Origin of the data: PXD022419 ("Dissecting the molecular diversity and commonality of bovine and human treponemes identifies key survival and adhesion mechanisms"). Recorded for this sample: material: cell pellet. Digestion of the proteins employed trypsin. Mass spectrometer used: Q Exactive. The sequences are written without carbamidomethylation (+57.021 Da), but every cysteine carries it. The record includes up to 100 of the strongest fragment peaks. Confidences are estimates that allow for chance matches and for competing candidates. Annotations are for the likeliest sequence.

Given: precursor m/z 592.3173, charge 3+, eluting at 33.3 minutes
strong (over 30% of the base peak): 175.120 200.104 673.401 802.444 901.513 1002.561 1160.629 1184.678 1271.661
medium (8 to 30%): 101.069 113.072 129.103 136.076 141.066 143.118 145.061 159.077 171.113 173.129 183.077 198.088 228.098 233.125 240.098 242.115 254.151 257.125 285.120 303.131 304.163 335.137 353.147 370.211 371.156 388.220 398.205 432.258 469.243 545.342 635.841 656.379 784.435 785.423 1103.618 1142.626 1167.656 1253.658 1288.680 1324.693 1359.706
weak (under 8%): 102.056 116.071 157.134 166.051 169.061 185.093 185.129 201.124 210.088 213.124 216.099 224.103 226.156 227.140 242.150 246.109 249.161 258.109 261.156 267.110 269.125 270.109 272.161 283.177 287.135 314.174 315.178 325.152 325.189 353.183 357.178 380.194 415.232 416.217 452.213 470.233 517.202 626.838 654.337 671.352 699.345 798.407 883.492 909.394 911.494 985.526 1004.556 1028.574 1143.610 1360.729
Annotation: immonium E at 102.056, int(GT-H2O) at 141.066, int(GL-CO) at 143.118, b(2) at 145.061, int(LA-CO) at 157.134, int(GT) at 159.077, int(GL) at 171.113, int(TV-CO) at 173.129, y(1) at 175.120, int(LA) at 185.129, int(GTG-H2O) at 198.088, int(AQ) at 200.104, int(TV) at 201.124, int(GTG) at 216.099, b(3)-H2O at 228.098, int(EQ-H2O) at 240.098, int(QL) at 242.150, b(3) at 246.109, int(TGL-H2O) at 254.151, int(AQG) at 257.125, int(EQ) at 258.109, int(TGL) at 272.161, b(4)-H2O at 285.120, y(2)-NH3 at 287.135, b(4) at 303.131, y(2) at 304.163, int(VEQ) at 357.178, int(GLAQ) at 370.211, a(5) at 388.220, b(5)-H2O at 398.205, y(3)-NH3 at 415.232, b(5) at 416.217, y(3) at 432.258, b(6)-H2O at 469.243, y(4) at 545.342, y(11)-H2O++ at 635.841, y(5)-NH3 at 656.379, y(5) at 673.401, y(6)-H2O at 784.435, y(6)-NH3 at 785.423, y(6) at 802.444, y(7) at 901.513, y(8)-NH3 at 985.526, y(8) at 1002.561, y(9) at 1103.618, y(10)-H2O at 1142.626, y(10)-NH3 at 1143.610, y(10) at 1160.629, y(11)-NH3 at 1271.661, y(11) at 1288.680
Sequence: SGTGLAQGTTVEQLKER
How sure: very strong
Also possible: none close
Formula: C73H127N23O28 | Theoretical neutral mass: 1773.9221 Da | Precursor error: +4.5 ppm | Cleavages seen: 15 of 16 | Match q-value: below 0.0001 | Measured neutral mass: 1773.930 Da | Order taken from the database: S1-G2